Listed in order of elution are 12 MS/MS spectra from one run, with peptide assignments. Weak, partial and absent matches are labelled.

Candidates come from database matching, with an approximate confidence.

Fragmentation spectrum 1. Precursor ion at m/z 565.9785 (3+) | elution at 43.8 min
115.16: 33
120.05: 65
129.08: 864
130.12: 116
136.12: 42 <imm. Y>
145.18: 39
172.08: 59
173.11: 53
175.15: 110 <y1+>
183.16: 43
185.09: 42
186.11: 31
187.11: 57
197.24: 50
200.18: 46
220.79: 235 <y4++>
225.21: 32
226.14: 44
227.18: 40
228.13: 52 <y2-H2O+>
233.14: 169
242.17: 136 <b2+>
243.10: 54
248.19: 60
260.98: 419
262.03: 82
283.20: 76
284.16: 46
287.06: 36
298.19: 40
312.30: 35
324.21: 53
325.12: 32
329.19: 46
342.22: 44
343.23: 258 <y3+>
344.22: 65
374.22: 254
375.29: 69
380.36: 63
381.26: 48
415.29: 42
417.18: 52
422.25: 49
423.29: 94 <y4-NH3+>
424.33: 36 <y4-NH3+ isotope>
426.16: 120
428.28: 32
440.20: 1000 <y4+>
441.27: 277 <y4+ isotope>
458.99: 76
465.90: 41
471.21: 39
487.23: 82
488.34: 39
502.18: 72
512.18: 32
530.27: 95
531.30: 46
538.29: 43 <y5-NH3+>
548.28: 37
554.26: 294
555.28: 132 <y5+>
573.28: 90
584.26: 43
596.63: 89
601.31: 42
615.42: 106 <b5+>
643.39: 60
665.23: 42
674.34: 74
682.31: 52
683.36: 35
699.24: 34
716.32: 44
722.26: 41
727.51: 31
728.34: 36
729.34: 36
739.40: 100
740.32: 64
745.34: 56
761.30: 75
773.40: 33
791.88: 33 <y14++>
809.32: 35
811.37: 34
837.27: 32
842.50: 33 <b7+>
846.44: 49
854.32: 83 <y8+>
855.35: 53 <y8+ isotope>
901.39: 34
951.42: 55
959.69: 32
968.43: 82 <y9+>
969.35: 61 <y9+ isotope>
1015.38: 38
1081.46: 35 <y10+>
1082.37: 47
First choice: IKPYLLNNGQN(+0.98)PPAR
Certainty: 0.55
Lower-ranked matches: IKPYLLNN(+0.98)GQNPPAR, 0.35
Precursor neutral mass: 1694.914 Da

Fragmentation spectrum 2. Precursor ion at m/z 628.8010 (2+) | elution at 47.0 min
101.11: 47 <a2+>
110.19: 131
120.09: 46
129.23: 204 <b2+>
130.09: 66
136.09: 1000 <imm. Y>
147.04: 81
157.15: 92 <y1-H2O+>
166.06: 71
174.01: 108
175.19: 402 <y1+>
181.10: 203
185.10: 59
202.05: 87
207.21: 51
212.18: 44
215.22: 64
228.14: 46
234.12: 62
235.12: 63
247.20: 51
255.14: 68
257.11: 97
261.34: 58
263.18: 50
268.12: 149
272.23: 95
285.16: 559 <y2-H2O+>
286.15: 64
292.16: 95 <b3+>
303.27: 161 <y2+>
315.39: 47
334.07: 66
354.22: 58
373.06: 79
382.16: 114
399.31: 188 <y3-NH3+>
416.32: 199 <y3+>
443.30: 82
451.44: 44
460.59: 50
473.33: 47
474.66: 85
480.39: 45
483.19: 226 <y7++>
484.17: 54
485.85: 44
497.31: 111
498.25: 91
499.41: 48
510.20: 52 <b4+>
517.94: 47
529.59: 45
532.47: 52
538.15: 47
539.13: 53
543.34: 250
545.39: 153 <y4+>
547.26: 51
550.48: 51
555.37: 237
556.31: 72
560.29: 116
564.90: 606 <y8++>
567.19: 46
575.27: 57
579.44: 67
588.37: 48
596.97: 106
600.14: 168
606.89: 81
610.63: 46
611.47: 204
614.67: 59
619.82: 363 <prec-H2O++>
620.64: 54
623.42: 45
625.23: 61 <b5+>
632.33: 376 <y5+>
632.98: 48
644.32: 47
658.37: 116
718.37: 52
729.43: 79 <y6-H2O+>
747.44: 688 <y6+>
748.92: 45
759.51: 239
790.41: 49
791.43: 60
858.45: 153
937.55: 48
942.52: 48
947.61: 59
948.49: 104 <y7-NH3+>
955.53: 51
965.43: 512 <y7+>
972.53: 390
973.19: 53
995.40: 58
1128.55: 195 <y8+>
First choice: GAYW(+31.99)DSEIKR
Certainty: 0.90
Precursor neutral mass: 1255.587 Da | Stretches of unproven order: G1-A2

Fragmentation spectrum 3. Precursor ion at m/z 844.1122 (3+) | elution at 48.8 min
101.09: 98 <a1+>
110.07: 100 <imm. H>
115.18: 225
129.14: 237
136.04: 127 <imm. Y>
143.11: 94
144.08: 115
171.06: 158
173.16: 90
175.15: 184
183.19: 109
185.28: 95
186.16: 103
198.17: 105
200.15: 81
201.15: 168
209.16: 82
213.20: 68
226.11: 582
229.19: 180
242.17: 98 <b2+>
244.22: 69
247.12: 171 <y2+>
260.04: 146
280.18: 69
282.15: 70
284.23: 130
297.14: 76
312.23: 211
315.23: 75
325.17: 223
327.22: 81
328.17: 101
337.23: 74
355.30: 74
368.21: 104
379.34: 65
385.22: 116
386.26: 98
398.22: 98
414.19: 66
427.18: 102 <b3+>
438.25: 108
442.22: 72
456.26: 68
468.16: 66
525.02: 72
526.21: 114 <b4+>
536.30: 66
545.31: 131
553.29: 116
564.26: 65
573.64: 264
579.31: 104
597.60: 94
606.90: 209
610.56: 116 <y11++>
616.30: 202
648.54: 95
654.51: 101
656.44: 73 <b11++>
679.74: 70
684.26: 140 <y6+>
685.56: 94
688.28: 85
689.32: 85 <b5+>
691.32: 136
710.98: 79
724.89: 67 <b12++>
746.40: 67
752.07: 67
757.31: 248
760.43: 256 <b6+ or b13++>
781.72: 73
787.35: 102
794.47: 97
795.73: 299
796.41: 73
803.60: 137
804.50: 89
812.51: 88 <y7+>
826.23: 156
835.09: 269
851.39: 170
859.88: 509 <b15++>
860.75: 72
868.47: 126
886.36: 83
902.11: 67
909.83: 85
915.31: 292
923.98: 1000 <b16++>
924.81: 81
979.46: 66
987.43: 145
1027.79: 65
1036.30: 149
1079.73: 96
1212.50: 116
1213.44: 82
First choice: KLK(+57.02)VYAGNEHNHAAQQPQVLDI
Certainty: 0.60
Lower-ranked matches: K(+57.02)LKVYAGNEHNHAAQQPQVLDI, 0.10; none of these, 0.30
Precursor neutral mass: 2529.315 Da

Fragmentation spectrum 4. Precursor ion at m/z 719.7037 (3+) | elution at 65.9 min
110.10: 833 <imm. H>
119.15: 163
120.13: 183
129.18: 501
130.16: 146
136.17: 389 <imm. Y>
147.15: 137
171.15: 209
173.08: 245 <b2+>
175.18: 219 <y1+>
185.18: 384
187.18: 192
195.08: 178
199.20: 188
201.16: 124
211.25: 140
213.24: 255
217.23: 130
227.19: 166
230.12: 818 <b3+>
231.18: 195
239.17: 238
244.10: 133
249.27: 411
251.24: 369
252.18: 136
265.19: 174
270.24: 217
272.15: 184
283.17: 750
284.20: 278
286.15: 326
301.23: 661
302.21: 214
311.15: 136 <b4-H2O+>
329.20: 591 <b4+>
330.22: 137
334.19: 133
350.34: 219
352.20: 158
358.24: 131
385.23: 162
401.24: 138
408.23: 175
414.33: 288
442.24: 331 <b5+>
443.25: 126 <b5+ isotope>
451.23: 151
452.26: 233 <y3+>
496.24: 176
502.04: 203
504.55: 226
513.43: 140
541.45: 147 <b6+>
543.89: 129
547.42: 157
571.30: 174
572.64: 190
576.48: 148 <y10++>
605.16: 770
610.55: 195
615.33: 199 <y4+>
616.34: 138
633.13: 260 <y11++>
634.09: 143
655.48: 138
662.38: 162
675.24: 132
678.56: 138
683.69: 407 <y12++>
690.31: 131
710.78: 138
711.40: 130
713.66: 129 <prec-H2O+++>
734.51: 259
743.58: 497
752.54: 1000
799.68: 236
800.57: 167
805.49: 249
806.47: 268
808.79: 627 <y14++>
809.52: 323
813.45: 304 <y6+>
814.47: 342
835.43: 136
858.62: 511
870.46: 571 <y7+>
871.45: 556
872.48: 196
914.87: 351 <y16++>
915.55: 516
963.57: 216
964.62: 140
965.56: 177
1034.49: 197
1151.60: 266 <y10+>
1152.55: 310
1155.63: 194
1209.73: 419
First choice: GDGVIVLHTIGSHGPTYYNR picked at isotope +1
Certainty: 0.95
Lower-ranked matches: GDGVIVLHTIGSHGPTYYN(+0.98)R, 0.05
Precursor neutral mass: 2156.089 Da (M+1 peak) | Stretches of unproven order: G1-D2, L7-H8, G11-H13, P15-T16, Y18-N19

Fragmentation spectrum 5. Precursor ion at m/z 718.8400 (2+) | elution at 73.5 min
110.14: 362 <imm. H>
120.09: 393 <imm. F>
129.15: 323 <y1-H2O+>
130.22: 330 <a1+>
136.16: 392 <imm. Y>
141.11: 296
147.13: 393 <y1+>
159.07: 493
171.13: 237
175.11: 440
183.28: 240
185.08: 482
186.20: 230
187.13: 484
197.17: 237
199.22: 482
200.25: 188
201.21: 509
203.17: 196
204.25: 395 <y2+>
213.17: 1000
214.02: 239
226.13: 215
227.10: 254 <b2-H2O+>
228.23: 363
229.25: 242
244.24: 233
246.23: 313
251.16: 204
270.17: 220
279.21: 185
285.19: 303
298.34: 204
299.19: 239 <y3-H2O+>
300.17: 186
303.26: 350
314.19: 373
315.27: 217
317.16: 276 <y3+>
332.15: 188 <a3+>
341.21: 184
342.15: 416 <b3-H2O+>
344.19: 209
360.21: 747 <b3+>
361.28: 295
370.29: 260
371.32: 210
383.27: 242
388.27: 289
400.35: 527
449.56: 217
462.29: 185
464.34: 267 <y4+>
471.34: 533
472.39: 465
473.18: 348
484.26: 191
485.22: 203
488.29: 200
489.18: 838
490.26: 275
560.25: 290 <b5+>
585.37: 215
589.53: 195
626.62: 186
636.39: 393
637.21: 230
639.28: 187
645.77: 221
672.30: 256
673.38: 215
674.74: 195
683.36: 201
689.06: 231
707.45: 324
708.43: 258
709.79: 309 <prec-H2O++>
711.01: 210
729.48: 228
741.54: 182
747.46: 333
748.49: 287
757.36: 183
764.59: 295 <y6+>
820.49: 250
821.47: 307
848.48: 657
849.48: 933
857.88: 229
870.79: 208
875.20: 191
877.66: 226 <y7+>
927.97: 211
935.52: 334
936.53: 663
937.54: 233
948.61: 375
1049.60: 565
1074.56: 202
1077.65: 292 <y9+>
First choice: (+42.01)-DSDAELYHFIGK
Certainty: 0.65
Lower-ranked matches: (+42.01)-DSDEALYHFIGK, 0.15; none of these, 0.20
Precursor neutral mass: 1435.665 Da

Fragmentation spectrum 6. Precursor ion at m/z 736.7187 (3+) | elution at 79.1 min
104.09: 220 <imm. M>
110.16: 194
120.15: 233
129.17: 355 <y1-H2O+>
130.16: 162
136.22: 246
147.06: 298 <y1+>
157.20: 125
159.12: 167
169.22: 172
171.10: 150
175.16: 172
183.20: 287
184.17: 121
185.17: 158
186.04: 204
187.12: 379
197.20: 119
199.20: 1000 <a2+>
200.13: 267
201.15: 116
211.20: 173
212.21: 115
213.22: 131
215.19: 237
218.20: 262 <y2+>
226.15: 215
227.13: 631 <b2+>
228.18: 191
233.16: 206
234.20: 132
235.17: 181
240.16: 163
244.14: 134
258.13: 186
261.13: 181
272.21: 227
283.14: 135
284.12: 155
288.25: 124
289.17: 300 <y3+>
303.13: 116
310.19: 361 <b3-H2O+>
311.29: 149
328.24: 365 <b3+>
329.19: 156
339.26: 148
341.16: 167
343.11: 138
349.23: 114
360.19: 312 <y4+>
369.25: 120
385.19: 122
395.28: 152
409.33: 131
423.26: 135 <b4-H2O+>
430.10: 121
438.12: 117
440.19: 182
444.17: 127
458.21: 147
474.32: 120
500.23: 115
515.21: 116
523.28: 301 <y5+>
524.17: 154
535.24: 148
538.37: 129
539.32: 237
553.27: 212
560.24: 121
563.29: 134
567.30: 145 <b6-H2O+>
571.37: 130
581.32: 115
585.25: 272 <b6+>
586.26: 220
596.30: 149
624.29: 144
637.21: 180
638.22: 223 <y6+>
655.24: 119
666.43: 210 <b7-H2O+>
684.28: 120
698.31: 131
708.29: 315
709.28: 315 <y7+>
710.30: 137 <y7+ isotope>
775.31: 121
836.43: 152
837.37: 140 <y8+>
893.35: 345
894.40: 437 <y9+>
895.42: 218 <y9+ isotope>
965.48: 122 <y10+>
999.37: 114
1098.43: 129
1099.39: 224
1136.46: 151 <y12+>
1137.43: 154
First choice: IITIGSVVGTMGNAGQAN(+0.98)YAAAK
Certainty: 0.50
Lower-ranked matches: IITIGSVVGTMGNAGQ(+0.98)ANYAAAK, 0.40
Precursor neutral mass: 2207.134 Da

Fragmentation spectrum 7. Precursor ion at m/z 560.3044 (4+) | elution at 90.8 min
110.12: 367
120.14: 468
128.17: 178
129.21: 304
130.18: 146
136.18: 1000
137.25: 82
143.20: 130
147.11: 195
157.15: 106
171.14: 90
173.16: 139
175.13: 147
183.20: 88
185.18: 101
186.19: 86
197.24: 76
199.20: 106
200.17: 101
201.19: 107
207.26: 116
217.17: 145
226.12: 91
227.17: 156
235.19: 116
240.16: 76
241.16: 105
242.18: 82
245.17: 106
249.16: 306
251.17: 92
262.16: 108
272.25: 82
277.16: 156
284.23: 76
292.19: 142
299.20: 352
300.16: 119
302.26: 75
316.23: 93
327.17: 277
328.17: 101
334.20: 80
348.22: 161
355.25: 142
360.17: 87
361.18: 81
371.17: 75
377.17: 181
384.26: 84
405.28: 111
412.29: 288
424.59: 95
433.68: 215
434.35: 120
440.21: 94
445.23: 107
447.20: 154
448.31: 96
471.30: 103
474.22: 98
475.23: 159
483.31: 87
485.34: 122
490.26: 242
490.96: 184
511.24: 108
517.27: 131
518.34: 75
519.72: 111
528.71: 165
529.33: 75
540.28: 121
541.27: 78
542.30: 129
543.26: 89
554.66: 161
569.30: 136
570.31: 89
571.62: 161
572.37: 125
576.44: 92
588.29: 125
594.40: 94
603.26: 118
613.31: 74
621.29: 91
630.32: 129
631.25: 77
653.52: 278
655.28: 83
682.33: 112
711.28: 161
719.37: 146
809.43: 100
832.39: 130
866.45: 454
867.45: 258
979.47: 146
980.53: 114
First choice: unknown
Precursor neutral mass: 2237.188 Da

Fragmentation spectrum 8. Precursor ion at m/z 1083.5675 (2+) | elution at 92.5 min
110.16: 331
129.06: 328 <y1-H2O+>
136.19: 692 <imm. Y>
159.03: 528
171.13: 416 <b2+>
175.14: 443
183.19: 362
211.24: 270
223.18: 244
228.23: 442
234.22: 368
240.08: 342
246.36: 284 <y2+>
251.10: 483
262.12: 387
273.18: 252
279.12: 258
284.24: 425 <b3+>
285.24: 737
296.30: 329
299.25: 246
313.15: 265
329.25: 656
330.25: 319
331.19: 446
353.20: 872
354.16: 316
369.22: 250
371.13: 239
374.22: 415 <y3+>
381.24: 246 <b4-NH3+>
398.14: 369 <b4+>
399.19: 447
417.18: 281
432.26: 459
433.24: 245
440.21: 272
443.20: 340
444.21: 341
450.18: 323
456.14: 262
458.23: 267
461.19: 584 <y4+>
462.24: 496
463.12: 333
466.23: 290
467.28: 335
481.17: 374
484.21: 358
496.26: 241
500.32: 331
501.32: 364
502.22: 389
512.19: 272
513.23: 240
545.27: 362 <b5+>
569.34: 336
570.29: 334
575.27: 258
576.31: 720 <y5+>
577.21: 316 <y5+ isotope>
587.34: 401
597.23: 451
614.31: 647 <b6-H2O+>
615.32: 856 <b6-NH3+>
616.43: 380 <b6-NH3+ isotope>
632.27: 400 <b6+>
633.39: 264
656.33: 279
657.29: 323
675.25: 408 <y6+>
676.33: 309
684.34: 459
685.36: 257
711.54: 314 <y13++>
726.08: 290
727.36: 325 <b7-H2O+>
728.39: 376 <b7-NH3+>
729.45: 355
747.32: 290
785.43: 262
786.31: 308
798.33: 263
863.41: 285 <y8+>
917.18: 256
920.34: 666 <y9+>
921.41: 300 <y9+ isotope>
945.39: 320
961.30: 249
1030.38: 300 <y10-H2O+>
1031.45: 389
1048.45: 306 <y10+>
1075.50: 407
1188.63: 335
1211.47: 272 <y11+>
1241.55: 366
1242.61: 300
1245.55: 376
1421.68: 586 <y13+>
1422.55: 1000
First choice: IGLNFSLPLYQGGMVN(+0.98)SQVK
Certainty: 0.90
Lower-ranked matches: IGLNFSLPLYQGGMVNSQ(+0.98)VK, 0.05
Precursor neutral mass: 2165.120 Da | Stretches of unproven order: I1-G2, P8-L9, G13-M14, V19-K20

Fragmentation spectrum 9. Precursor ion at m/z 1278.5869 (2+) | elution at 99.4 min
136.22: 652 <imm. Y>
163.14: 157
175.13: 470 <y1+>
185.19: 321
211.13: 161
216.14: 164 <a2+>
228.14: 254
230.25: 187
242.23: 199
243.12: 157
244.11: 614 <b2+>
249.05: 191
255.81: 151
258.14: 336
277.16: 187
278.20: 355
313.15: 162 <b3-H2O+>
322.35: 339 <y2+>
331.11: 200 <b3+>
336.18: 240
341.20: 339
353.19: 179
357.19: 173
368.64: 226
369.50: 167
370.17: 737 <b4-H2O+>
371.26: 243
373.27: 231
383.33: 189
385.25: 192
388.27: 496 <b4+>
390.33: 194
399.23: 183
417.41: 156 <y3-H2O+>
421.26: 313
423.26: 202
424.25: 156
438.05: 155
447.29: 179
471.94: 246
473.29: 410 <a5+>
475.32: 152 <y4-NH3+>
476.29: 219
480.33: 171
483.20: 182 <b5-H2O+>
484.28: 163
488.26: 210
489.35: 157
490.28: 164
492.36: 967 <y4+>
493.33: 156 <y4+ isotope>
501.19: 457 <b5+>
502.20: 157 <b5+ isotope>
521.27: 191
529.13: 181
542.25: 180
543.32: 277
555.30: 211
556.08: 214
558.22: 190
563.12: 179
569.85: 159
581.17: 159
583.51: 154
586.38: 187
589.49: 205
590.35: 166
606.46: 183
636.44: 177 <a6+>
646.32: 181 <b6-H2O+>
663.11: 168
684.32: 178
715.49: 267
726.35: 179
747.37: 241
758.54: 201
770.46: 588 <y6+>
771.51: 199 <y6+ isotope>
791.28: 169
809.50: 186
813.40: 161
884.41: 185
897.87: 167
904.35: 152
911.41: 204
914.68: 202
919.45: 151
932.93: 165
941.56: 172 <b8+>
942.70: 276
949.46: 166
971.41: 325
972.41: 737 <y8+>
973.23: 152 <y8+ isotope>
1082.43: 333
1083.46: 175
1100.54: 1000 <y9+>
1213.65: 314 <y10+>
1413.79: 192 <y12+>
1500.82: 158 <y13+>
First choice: DQSGIYNYDSSLLQSDYN(+0.98)GLFR
Certainty: 0.85
Lower-ranked matches: none of these, 0.15
Precursor neutral mass: 2555.159 Da | Stretches of unproven order: D1-Q2, Y6-Y8, S11-L12, S15-D16, Y17-N18, G19-L20

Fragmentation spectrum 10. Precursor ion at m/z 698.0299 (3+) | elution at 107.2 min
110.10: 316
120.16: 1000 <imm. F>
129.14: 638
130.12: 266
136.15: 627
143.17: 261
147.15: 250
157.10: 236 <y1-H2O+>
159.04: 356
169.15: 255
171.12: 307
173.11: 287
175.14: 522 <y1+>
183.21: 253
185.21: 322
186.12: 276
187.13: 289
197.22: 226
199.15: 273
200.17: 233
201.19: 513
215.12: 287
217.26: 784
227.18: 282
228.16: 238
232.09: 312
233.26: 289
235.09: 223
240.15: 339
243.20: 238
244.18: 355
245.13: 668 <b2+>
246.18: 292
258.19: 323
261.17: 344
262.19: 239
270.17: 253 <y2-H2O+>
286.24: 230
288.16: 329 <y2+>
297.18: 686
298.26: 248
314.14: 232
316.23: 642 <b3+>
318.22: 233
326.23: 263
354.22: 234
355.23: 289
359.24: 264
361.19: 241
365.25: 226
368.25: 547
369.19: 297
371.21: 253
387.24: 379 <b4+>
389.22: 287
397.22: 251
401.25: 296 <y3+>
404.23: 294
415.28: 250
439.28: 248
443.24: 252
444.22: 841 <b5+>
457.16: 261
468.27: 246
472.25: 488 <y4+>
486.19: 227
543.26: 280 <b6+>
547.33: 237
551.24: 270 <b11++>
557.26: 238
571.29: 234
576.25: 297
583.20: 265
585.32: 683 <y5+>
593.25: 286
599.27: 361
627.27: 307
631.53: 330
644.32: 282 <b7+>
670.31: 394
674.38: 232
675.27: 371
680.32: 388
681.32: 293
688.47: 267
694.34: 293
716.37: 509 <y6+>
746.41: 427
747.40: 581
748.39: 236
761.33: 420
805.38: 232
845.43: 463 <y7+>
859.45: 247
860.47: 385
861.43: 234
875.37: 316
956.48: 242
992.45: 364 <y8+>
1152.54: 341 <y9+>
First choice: (+26.02)-AFAAGVTPAQC(+57.02)FEMLALIR
Certainty: 0.90
Precursor neutral mass: 2091.068 Da | Stretches of unproven order: A1-F2, P8-Q10

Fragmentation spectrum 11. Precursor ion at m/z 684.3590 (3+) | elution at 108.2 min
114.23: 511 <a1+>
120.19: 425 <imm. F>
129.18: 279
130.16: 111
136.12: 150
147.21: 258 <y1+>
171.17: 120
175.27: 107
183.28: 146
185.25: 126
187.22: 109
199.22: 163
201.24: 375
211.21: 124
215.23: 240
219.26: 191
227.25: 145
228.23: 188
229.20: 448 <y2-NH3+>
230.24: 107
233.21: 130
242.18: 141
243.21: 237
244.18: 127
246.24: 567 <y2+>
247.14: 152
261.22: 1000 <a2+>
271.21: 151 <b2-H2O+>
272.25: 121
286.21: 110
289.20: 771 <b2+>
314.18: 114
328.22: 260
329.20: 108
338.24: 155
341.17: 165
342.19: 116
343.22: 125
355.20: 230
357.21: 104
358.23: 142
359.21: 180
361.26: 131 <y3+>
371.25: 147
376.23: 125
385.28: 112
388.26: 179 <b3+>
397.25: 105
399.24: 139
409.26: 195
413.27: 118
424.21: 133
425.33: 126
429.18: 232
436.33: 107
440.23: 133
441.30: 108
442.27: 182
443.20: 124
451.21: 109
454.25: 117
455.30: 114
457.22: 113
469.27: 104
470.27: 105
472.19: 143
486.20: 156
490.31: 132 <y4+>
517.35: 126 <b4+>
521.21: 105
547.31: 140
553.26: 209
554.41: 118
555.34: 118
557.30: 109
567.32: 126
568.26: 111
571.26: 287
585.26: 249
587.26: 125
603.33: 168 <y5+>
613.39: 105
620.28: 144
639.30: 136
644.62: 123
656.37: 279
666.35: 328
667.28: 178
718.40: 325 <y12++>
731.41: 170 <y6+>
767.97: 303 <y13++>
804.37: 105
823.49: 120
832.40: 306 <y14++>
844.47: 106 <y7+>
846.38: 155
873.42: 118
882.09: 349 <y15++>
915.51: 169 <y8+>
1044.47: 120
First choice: (+42.01)-VFVEVFDEEALKLEDVK
Certainty: 0.85
Lower-ranked matches: none of these, 0.15
Precursor neutral mass: 2050.055 Da | Stretches of unproven order: V1-F2, F6-E9

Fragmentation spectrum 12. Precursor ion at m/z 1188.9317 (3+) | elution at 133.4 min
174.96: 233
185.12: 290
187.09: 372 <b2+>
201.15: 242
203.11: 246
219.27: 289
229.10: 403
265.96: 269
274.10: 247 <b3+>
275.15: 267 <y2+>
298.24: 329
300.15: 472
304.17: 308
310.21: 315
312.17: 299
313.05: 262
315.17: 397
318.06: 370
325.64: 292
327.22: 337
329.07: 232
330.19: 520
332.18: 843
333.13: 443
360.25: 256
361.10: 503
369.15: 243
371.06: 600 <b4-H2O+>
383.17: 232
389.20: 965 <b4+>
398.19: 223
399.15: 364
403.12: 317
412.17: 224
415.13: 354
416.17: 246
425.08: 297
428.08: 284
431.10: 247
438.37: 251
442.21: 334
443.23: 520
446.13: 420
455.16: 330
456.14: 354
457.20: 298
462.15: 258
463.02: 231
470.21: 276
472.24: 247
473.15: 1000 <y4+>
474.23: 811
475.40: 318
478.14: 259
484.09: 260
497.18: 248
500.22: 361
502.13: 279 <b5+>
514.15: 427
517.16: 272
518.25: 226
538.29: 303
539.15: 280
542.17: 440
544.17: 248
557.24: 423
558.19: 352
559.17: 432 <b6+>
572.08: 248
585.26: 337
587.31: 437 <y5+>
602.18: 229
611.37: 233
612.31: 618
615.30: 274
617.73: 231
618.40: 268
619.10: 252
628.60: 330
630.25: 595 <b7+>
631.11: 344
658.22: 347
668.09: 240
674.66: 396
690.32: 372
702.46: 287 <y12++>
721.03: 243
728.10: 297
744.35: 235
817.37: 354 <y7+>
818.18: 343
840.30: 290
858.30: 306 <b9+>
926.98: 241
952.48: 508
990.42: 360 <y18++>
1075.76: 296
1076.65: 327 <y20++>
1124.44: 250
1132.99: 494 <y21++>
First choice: ADSDIGALDLTLDIGN(+0.98)AAFSTVFSRPVTENPTQK
Certainty: 0.95
Source protein: Uncharacterized protein (SPN3US_0252, G5DEZ5) | Precursor neutral mass: 3563.773 Da | Stretches of unproven order: A1-D2, L8-D9, L10-D13, G15-N16, A17-V22, F23-V27, T28-E29, P31-T32, Q33-K34

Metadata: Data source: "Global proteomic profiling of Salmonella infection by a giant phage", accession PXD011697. Organism(s): Salmonella phage SPN3US. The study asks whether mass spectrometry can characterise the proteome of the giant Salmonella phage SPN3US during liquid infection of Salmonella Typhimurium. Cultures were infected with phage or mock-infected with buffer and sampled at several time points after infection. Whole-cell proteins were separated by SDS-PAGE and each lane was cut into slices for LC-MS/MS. Sample details: material: cells; medium: M9CA medium with glucose. The enzyme used for digestion was trypsin. Measured on Orbitrap Fusion Lumos. Fragment masses are of low resolution, good to about 0.5 m/z.